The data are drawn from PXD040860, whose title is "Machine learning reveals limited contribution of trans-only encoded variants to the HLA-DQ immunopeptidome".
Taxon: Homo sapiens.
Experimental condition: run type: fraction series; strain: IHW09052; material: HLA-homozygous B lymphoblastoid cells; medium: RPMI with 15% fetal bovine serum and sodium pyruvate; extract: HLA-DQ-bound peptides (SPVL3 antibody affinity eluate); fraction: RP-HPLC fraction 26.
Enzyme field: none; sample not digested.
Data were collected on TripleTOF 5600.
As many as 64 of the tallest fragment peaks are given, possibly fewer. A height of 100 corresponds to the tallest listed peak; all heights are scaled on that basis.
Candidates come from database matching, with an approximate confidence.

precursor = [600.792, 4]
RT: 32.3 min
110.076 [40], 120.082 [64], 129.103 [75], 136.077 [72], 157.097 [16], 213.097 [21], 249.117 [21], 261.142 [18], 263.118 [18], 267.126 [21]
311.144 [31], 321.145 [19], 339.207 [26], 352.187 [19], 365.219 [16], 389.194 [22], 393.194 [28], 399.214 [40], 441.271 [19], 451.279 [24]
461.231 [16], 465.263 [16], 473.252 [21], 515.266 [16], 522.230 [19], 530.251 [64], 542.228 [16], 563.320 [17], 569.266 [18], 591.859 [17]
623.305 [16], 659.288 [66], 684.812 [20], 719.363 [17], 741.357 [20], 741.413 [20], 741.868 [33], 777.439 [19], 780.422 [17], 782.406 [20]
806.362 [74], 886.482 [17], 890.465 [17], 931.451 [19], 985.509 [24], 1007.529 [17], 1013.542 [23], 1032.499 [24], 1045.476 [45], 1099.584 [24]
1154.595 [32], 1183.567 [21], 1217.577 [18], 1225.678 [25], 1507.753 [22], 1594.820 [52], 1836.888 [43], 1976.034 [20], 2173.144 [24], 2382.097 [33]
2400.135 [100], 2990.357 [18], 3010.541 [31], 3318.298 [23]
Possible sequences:
1. KVFESWMHHWLLFEMSRH 90%
Mods: none | Calculated mass: 2399.1456 Da | Backbone bonds with an ion: 8 of 17 | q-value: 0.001 | Source protein: HLA class II histocompatibility antigen gamma chain (CD74, P04233) | Organism: Homo sapiens | Neutral mass: 2399.139 Da
Peak identities:
110.076 [40] = ?, 120.082 [64] = imm(F), 129.103 [75] = ?, 136.077 [72] = ?, 157.097 [16] = ?, 213.097 [21] = ?, 249.117 [21] = ?, 261.142 [18] = ?, 263.118 [18] = ?, 267.126 [21] = ?
311.144 [31] = ?, 321.145 [19] = y(5)-H2O++, 339.207 [26] = ?, 352.187 [19] = ?, 365.219 [16] = ?, 389.194 [22] = b(6)++, 393.194 [28] = ?, 399.214 [40] = y(3), 441.271 [19] = ?, 451.279 [24] = ?
461.231 [16] = ?, 465.263 [16] = ?, 473.252 [21] = ?, 515.266 [16] = ?, 522.230 [19] = ?, 530.251 [64] = y(4), 542.228 [16] = ?, 563.320 [17] = ?, 569.266 [18] = ?, 591.859 [17] = ?
623.305 [16] = ?, 659.288 [66] = y(5), 684.812 [20] = b(10)++, 719.363 [17] = ?, 741.357 [20] = b(11)++, 741.413 [20] = ?, 741.868 [33] = b(11)++ isotope, 777.439 [19] = ?, 780.422 [17] = ?, 782.406 [20] = ?
806.362 [74] = y(6), 886.482 [17] = ?, 890.465 [17] = ?, 931.451 [19] = ?, 985.509 [24] = ?, 1007.529 [17] = ?, 1013.542 [23] = ?, 1032.499 [24] = y(8), 1045.476 [45] = b(8), 1099.584 [24] = ?
1154.595 [32] = ?, 1183.567 [21] = ?, 1217.577 [18] = ?, 1225.678 [25] = ?, 1507.753 [22] = ?, 1594.820 [52] = b(12), 1836.888 [43] = ?, 1976.034 [20] = ?, 2173.144 [24] = ?, 2382.097 [33] = ?
2400.135 [100] = prec, 2990.357 [18] = ?, 3010.541 [31] = ?, 3318.298 [23] = ?